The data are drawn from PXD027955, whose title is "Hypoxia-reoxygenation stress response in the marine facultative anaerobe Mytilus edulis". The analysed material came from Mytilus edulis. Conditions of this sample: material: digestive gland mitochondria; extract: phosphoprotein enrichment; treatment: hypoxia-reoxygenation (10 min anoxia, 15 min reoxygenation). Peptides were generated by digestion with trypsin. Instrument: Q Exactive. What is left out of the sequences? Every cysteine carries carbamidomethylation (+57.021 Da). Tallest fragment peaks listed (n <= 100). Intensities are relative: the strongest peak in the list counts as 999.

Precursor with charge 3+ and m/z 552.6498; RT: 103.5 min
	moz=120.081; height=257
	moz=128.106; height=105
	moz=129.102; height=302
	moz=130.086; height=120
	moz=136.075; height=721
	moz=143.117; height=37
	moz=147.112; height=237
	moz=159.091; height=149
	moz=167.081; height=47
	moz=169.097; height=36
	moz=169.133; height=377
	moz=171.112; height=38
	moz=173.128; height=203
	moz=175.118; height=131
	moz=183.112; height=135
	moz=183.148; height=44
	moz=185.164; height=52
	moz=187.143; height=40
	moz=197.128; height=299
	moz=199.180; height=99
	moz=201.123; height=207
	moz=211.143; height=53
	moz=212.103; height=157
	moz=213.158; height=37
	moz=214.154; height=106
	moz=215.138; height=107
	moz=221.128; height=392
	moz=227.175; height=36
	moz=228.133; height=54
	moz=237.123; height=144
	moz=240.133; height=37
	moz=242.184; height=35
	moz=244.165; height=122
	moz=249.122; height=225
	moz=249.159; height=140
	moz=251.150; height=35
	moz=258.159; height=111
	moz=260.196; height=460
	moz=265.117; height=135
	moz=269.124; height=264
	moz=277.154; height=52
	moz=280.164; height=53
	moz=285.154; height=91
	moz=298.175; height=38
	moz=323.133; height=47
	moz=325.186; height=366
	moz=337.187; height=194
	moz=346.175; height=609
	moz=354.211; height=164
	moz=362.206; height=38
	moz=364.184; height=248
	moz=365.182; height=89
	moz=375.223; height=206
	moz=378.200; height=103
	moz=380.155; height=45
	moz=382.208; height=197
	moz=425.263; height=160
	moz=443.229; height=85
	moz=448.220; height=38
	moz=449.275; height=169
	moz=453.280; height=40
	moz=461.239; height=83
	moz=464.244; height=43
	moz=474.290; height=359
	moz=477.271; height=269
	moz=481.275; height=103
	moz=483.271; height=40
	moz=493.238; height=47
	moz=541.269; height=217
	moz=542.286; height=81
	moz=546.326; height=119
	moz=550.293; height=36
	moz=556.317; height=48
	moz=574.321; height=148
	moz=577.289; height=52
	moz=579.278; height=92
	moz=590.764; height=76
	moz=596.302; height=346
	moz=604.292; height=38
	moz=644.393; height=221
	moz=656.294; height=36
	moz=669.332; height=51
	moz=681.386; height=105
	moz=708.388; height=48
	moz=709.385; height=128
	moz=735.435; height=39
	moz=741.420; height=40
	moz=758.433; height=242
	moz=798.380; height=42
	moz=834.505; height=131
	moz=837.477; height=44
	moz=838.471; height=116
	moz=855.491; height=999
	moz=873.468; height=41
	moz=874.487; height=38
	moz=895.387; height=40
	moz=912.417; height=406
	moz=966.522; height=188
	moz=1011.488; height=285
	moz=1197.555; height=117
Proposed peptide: VTYLPVQPNGIVDLK (confidence 99%)
Molecular formula: C77H126N18O22
Precursor error: -1.1 ppm
Explained intensity: 53%
Backbone bonds with an ion: 11 of 14
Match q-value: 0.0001
Protein match: cysteine desulfurase (MEDL_41806, A0A8S3T4Y5)
Position in protein: 175-189
Protein's organism: Mytilus edulis
Measured neutral mass: 1654.928 Da
Ion assignments: 855.491 is y8, 136.075 is Y immonium, 346.175 is b3-H2O, 260.196 is y2, 325.186 is PVQ internal, 474.290 is y4, 596.302 is PNGIVD internal, 129.102 is y1-H2O, 477.271 is b4, 269.124 is PNG internal, 364.184 is b3, 758.433 is y7, 147.112 is y1, 644.393 is y6, 201.123 is b2, 375.223 is y3, 173.128 is a2, 382.208 is PNGI internal, 966.522 is y9-NH3, 449.275 is a4, 574.321 is b5, 183.112 is b2-H2O, 130.086 is y1-NH3, 546.326 is a5, 838.471 is y8-NH3, 378.200 is TYL internal, 481.275 is PNGIV internal, 285.154 is NGI internal, 837.477 is y8-H2O, 483.271 is y9-H2O 2+, 242.184 is y2-H2O
Likely co-fragmented peptide: TFLVWVNEEDHLR (3+), giving 175.118 is y1, 249.122 is b2, 362.206 is b3, 425.263 is y3, 669.332 is y5, 912.417 is y7, 1011.488 is y8, 1197.555 is y9